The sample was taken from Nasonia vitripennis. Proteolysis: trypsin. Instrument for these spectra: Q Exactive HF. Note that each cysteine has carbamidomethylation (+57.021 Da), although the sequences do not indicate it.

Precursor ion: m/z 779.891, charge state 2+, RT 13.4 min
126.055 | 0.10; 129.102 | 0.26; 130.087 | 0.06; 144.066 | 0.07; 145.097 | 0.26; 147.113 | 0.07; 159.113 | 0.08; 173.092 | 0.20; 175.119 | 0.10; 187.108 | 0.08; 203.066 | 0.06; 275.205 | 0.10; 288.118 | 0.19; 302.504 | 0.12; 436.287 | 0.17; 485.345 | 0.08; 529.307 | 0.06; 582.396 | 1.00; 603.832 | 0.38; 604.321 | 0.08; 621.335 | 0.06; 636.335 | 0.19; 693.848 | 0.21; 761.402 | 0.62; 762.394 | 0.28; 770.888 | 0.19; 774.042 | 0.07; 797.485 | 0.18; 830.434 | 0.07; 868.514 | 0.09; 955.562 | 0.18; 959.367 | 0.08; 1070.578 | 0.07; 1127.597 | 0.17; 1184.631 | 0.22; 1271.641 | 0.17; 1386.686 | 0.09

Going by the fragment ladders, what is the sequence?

For the precursor at m/z 779.891 in charge state 2+, the neutral mass is 1557.767 Da.

Start at 19.018 (water plus a proton) and follow the y series from the C-terminus:
y1 147.113: +128.095 = K
y2 275.205: +128.092 = K
y4 485.345: +210.140 = a mass that would fit L/I + P
y5 582.396: +97.051 = P
y7 797.485: +215.089 = a mass that would fit N + T, or Q + S
y8 868.514: +71.029 = A
y9 955.562: +87.048 = S
y10 1070.578: +115.016 = D
y11 1127.597: +57.019 = G
y12 1184.631: +57.034 = G
y14 1386.686: +202.055 = a mass that would fit D + S
The last y ion falls 172.09 short of MH+, which corresponds to a mass that would fit A + T

From the N-terminus, the b series, with one proton (1.007) as its origin:
b2 173.092: +172.085 = a mass that would fit A + T
b3 288.118: +115.026 = D

b 288.118 plus y 1184.631 differs from the neutral mass plus two protons by 87.03 = S

These singly charged ions give only part of the sequence: [gap 172.085]DSGGDSA[gap 215.089]P[gap 210.140]KK.

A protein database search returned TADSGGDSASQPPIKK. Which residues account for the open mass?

TA weighs 172.085, for the gap of 172.085.
SQ weighs 215.091, for the gap of 215.089.
PI weighs 210.137, for the gap of 210.140.
Its calculated mass is 1557.763 Da, and the precursor gives 1557.767.

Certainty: 99%
Annotated peaks:
mz,ion
147.11,y1
275.21,y2
485.35,y4
582.40,y5
797.49,y7
868.51,y8
955.56,y9
1070.58,y10
1127.60,y11
1184.63,y12
1271.64,y13
636.34,y13^2
1386.69,y14
693.85,y14^2
173.09,b2
288.12,b3
129.10,y1-18
130.09,y1-17
959.37,b11-18
145.10,a2
770.89,p-18^2
203.07,internal DS